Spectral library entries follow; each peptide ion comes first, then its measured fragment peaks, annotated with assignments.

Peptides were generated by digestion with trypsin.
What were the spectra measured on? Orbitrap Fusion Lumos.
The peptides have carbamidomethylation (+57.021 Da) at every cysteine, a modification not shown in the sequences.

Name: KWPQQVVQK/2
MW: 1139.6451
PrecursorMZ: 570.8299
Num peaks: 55
101.071 2 immonium Q
101.107 2 a1+
129.102 36 y1-H2O+
130.086 3 y1-NH3+
132.080 1
139.086 2
147.112 5 y1+
151.086 2
159.091 15 immonium W
168.113 3
170.060 8
184.108 1
226.118 5 internal PQ
228.134 2 internal QV
239.150 1
240.133 1
256.144 1
257.161 3 y2-H2O+
258.144 5 y2-NH3+
270.160 9
275.171 4 y2+
287.186 2 a2+
297.170 2 b2-H2O+
298.154 25 b2-NH3+
315.181 8 b2+
327.202 1 internal QVV
334.680 1 b5++
354.177 12 internal PQQ
374.239 5 y3+
425.248 2
453.244 17 internal PQQV
473.307 4 y4+
524.319 2
535.287 2
552.313 13 internal PQQVV
584.343 2 y5-NH3+
601.365 6 y5+
639.323 1
668.351 1 b5+
680.371 6 internal PQQVVQ
712.398 1 y6-NH3+
729.423 3 y6+
739.419 1 a6+
767.420 5 b6+
791.441 1
808.469 1
809.455 5 y7-NH3+
826.476 100 y7+
838.485 1
866.479 5 b7+
994.558 1
995.531 3 y8-NH3+
995.545 1
1012.555 14 y8+
1123.627 2
Confidence: 99%

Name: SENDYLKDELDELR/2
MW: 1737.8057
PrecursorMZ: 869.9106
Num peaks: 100
126.055 2
129.102 11
136.075 12 immonium Y
148.136 1
154.049 2
158.092 3 y1-NH3+
171.076 4
175.119 19 y1+
178.192 2
189.087 19 a2+
199.072 1 b2-H2O+
202.081 2 internal ND-CO
215.139 1
217.058 2
217.081 31 b2+
226.081 2 internal EN-H2O
230.077 13 internal ND
242.186 4 internal LK
244.093 2 internal EN
245.077 4 internal DE
249.160 3
251.102 2 internal DY-CO
271.176 3 y2-NH3+
279.097 2 internal DY
288.203 37 y2+
307.128 3
313.114 2 b3-H2O+
331.124 9 b3+
335.123 4
341.108 3 internal END-H2O
356.148 1
358.161 3 internal DEL
359.119 3 internal END
365.146 2
393.139 13 internal NDY
399.236 3 y3-H2O+
401.130 1
411.113 3
417.245 31 y3+
428.139 7 b4-H2O+
429.126 3 b4-NH3+
445.135 1
446.151 37 b4+
449.166 1
477.162 3
486.255 1 internal LKDE
489.202 1
500.748 2 y8-NH3++
505.160 2
509.188 1
515.243 2 y4-NH3+
522.182 1 internal ENDY
532.272 9 y4+
542.242 2
546.180 3
563.208 2
564.191 12
574.176 2
581.220 13 a5+
591.199 6 b5-H2O+
592.189 5 b5-NH3+
601.286 3
609.211 8 b5+
612.380 1
623.299 2
645.357 17 y5+
655.334 2
676.294 1
677.278 3
694.304 2 a6+
704.287 2 b6-H2O+
704.851 5 y11++
714.374 2
722.298 2 b6+
753.361 3 y12-NH3++
756.387 4 y6-H2O+
774.398 40 y6+
817.379 1 y13-H2O++
831.880 2
843.402 4
854.399 1
860.908 2 precursor-H2O++
872.396 3 y7-NH3+
889.424 82 y7+
963.570 1
965.418 4 b8+
999.515 3 y8-H2O+
1000.490 3 y8-NH3+
1017.519 100 y8+
1094.477 2
1113.575 3 y9-NH3+
1130.317 2
1130.603 66 y9+
1293.666 30 y10+
1322.568 3 b11+
1408.697 11 y11+
1451.599 2
1522.729 24 y12+
1651.775 4 y13+
1721.783 6
Confidence: 99%

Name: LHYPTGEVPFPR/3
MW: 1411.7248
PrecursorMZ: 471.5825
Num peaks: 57
102.055 3 immonium E
110.071 2 immonium H
120.081 17 immonium F
129.102 2
130.086 2
136.075 2 immonium Y
147.113 4
158.092 1 y1-NH3+
165.102 4
170.044 1
175.118 5 y1+
185.091 2
187.071 3 internal GE
212.139 2
217.133 7 internal PF-CO
234.124 1
245.128 4 internal PF
251.150 14 b2+
255.144 12 y2-NH3+
260.196 3
261.088 1
272.171 15 y2+
290.078 2
301.128 2 internal HY
308.106 2
357.175 1
374.170 3
385.171 4 internal PTGE
396.201 1 b3-H2O+
402.210 1 y3-NH3+
414.212 27 b3+
419.240 9 y3+
421.117 5
426.175 1
484.240 1 internal PTGEV
499.264 2 y4-NH3+
516.292 100 y4+
520.237 1
534.201 1
535.207 1
548.234 5
594.303 2 b5-H2O+
612.310 2 b5+
615.362 4 y5+
633.360 2
634.365 3
635.315 2
641.347 2
669.334 4 b6+
685.291 1
770.378 4 a7+
780.369 2 b7-H2O+
793.384 1
794.398 5
795.387 3
798.377 20 b7+
897.436 1 b8+
Confidence: 99%

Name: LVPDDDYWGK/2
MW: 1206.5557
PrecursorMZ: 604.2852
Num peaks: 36
110.071 1
129.102 4 y1-H2O+
130.086 1 y1-NH3+
136.075 3 immonium Y
147.112 4 y1+
159.091 4 immonium W
185.092 6 internal PD-CO
185.165 40 a2+
186.123 1 y2-H2O+
204.134 10 y2+
213.087 6 internal PD
213.160 9 b2+
328.113 4 internal PDD
346.089 2 internal DDD
390.212 16 y3+
394.124 1 internal DDY
425.129 2
443.140 11 internal PDDD
481.154 1
489.200 1 y8-H2O++
509.147 2 internal DDDY
553.276 9 y4+
560.198 1
578.208 6
606.203 10 internal PDDDY
668.304 5 y5+
695.233 1
748.290 2
764.286 7
774.271 1
783.329 16 y6+
792.281 5 internal PDDDYW
849.298 3
898.356 35 y7+
977.401 1 y8-H2O+
995.408 100 y8+
Confidence: 99%

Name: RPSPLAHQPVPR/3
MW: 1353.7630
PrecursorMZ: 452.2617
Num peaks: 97
101.071 8 immonium Q
102.055 5
104.053 4
110.071 44 immonium H
129.102 16
130.086 14
138.066 1
142.122 1
143.117 4
147.113 17
155.093 5
157.108 1 y1-H2O+
158.093 2 y1-NH3+
166.061 1
169.133 3
175.119 11 y1+
187.144 62
196.623 1
197.128 3
207.087 1
212.103 1
215.139 6
240.098 1
241.083 2
246.126 4
249.097 1
255.145 10 y2-NH3+
266.124 3
271.176 3
272.171 9 y2+
274.122 8
278.153 8
288.203 3
289.674 5
298.096 23
302.161 5
311.626 4
320.136 2
334.187 4
352.198 11
370.664 3
376.147 3
384.661 4
388.729 7
389.249 10
391.237 5
393.169 10
405.161 4
411.179 18
421.219 3 b4-NH3+
439.175 2
458.271 1
468.292 54 y4+
476.282 37
484.234 2
512.228 8
514.225 4
518.293 2
523.337 3
524.264 2
534.313 3
542.220 13
551.260 24
560.230 3
578.342 3
579.323 7 y5-NH3+
589.366 9
594.370 13 a6+
596.351 7 y5+
597.314 7
622.366 39 b6+
625.313 10
639.273 3
646.346 3
671.318 1
688.325 100
698.371 5
700.397 2
718.410 4
731.428 8 a7+
733.408 6 y6+
740.327 1
750.300 2
751.289 3
756.350 2
759.425 23 b7+
768.313 9
801.409 13
804.442 1 y7+
847.451 1
859.491 3 a8+
867.409 2
885.441 9
887.484 7 b8+
903.443 9
1337.740 7
1355.769 3
Confidence: 99%